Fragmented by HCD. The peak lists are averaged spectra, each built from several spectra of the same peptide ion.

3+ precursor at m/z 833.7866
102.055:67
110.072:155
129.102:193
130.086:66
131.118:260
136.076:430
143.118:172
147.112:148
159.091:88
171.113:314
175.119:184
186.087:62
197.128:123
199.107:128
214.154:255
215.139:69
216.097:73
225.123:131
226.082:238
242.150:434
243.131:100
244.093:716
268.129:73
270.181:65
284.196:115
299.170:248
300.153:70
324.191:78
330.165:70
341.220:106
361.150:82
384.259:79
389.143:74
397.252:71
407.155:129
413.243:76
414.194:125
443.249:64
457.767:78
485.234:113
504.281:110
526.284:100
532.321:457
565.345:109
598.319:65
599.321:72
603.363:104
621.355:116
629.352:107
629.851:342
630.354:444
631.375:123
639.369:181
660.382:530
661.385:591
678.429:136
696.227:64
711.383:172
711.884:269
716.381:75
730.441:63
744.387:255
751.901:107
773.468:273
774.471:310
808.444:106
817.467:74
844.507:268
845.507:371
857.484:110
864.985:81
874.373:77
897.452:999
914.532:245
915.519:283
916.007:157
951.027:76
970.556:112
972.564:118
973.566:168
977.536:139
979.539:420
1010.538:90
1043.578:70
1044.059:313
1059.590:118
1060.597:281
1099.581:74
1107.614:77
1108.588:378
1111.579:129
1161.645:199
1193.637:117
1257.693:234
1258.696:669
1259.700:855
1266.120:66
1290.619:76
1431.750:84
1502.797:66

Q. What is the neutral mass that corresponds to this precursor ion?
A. The value is 2498.338 Da, the product of (m/z − 1.00728) and 3.

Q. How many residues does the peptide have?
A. Peptide length = 25 residues.

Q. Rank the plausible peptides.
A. LGIEEGATLLAGGPDKPSDLPAHLK 99%

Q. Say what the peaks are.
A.
  242.150 int(LAG)
  979.539 y20²⁺
  1108.588 y22²⁺
  171.113 b2
  1044.059 y21²⁺
  299.170 int(LAGG)
  129.102 y1-H2O
  143.118 a2
  110.072 imm(H)
  147.112 y1
  977.536 y9
  678.429 y6
  1111.579 b23-H2O²⁺
  1193.637 y24²⁺
  284.196 b3
  565.345 y5
  751.901 y15²⁺
  808.444 y16²⁺
  1431.750 y14
  864.985 y17²⁺
  1107.614 b12-H2O
  951.027 y19²⁺
  413.243 b4
  716.381 y14²⁺
  1099.581 y22-H2O²⁺
  397.252 y3
  300.153 int(GIE)
  102.055 imm(E)
  1502.797 y15
  130.086 y1-NH3
  186.087 int(AGG)

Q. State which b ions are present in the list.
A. b2, b3 and b4.

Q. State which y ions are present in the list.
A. y1, y3, y5, y6, y9, y14, y15, y16, y17, y19, y20, y21, y22 and y24.

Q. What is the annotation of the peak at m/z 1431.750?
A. The peak at m/z 1431.750 is the ion y14, which here means the last 14 residues (GGPDKPSDLPAHLK), charge 1+.